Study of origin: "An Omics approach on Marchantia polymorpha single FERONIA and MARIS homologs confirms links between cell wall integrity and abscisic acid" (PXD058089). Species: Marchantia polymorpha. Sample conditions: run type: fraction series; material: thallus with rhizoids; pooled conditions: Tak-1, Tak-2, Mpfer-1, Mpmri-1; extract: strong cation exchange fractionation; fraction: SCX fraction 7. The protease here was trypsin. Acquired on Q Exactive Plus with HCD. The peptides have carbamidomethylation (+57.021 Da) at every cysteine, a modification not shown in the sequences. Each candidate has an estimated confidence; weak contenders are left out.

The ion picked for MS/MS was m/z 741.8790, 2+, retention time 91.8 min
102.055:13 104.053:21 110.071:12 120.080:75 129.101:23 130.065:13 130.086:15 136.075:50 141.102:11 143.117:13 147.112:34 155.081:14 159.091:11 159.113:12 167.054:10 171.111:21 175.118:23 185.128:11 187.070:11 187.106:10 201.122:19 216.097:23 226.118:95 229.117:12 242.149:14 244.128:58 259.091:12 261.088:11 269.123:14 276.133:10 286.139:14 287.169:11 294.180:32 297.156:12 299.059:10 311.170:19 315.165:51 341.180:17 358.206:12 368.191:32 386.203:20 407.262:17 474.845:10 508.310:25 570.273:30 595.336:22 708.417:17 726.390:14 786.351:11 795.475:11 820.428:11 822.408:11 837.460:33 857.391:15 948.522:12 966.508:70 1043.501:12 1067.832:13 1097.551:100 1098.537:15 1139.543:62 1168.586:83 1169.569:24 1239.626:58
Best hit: GSVAAMEELSTLFK (0.99)
Mods: none
Chemical formula: C65H107N15O22S
Matched intensity: 65%
Bonds covered: 10 of 13
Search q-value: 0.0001
Protein match: Histidine--tRNA ligase, cytoplasmic (AXG93_3415s1320, A0A176WGV7)
Taxon: Marchantia polymorpha
Precursor neutral mass: 1481.743 Da
Residues whose order the peaks leave open: G1-V3, E8-L9
Peaks accounted for:
  102.055 immonium E
  104.053 immonium M
  120.080 immonium F
  129.101 y1-H2O
  130.086 y1-NH3
  143.117 internal VA-CO
  147.112 y1
  159.113 internal SV-CO
  171.111 internal VA
  187.106 internal SV
  201.122 internal LS
  226.118 b3-H2O
  242.149 internal VAA
  244.128 b3
  259.091 internal EE
  261.088 internal ME
  287.169 a4
  294.180 y2
  297.156 b4-H2O
  315.165 b4
  358.206 a5
  368.191 b5-H2O
  386.203 b5
  407.262 y3
  508.310 y4
  595.336 y5
  837.460 y7
  966.508 y8
  1097.551 y9
  1168.586 y10
  1239.626 y11